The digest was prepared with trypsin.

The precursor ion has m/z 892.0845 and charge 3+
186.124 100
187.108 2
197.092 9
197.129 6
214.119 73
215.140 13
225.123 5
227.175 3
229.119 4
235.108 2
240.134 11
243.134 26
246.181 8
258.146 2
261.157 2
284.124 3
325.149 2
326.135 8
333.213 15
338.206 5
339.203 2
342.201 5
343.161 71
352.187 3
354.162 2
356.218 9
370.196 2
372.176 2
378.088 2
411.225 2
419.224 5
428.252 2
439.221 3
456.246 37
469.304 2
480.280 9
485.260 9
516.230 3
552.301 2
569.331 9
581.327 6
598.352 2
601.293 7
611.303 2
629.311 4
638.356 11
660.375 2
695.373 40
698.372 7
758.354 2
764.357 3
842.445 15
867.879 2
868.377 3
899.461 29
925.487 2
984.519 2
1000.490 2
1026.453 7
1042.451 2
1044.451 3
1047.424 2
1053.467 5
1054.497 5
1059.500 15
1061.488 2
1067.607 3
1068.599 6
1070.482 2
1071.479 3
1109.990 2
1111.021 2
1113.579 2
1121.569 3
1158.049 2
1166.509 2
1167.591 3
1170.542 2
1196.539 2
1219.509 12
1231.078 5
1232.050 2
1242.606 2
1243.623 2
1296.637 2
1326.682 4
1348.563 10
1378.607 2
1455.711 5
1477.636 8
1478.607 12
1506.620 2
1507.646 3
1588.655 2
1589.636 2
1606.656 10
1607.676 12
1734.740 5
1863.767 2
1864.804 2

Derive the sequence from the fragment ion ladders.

The precursor is at m/z 892.0845, its charge is 3+, and its neutral mass is 2673.232 Da.

The y-ion series, read from the C-terminus, with a start of 19.018 (water plus a proton):
y2 246.181: +227.163 = a gap that could be K + V
y3 333.213: +87.032 = S
y4 480.280: +147.067 = F
y5 581.327: +101.047 = T
y6 638.356: +57.029 = G
y7 695.373: +57.017 = G
y8 842.445: +147.072 = F
y9 899.461: +57.016 = G
y10 1059.500: +160.039 = C(+57.02)
y12 1348.563: +289.063 = a gap that could be C(+57.02) + E
y14 1606.656: +258.093 = a mass that would fit E + E
y15 1734.740: +128.084 = K
y16 1863.767: +129.027 = E
Subtracting the last y ion from MH+: 810.47 = an open gap

Series: b; read from: N-terminus; start: a proton (1.007):
b2 214.119: +213.112 = a gap that could be G + R, or N + V
b3 343.161: +129.042 = E
b4 456.246: +113.085 = L/I
b5 569.331: +113.085 = L/I
b6 698.372: +129.041 = E
b ion 1068.599: +370.227 = an open gap
b ion 1326.682: +258.083 = a mass that would fit E + E
b ion 1455.711: +129.029 = E

Across the two ladders, b 698.372 to the complement of y 1863.767: 113.11 = L/I
Across the two ladders, b 1455.711 to the complement of y 1059.500: 160.04 = C(+57.02)

The steps fix <gap 213.112>ELLELEK<gap 258.083>EC(cam)C(cam)GFGGTFS<gap 227.163>, where a mass stands for residues that they leave open. Each L may be isoleucine.

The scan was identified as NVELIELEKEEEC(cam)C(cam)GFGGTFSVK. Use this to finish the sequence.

NV accounts for the 213.112 gap (calc. 213.111).
EE accounts for the 258.083 gap (calc. 258.085).
VK accounts for the 227.163 gap (calc. 227.163).
The whole peptide comes to 2673.230 Da, against 2673.232 measured.

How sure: 0.99
Fragment ions: a2 at 186.124 | int(SV) at 187.108 | b2-NH3 at 197.092 | b2 at 214.119 | int(EL-CO) at 215.140 | int(EL-H2O) at 225.123 | int(LI) at 227.175 | int(VE) at 229.119 | int(FS) at 235.108 | int(EK-H2O) at 240.134 | int(EL) at 243.134 | y2 at 246.181 | int(EK) at 258.146 | b3-H2O at 325.149 | b3-NH3 at 326.135 | y3 at 333.213 | int(ELI-H2O) at 338.206 | int(VEL) at 342.201 | b3 at 343.161 | int(ELI) at 356.218 | int(ELE) at 372.176 | int(C(cam)C(cam)G) at 378.088 | a4 at 428.252 | b4-NH3 at 439.221 | b4 at 456.246 | int(LIEL) at 469.304 | y4 at 480.280 | int(ELIE) at 485.260 | int(EKEE) at 516.230 | b5-NH3 at 552.301 | b5 at 569.331 | y5 at 581.327 | y6 at 638.356 | y7 at 695.373 | b6 at 698.372 | y8 at 842.445 | y15^2+ at 867.879 | y15^2+ isotope at 868.377 | y9 at 899.461 | y10-NH3 at 1042.451 | y18-H2O^2+ at 1044.451 | y18^2+ at 1053.467 | y10 at 1059.500 | b9 at 1068.599 | y19^2+ at 1109.990 | y20-NH3^2+ at 1158.049 | y11 at 1219.509 | y21^2+ at 1231.078 | b11 at 1326.682 | y12 at 1348.563 | b12 at 1455.711 | y13 at 1477.636 | y14-H2O at 1588.655 | y14-NH3 at 1589.636 | y14 at 1606.656 | y15 at 1734.740 | y16 at 1863.767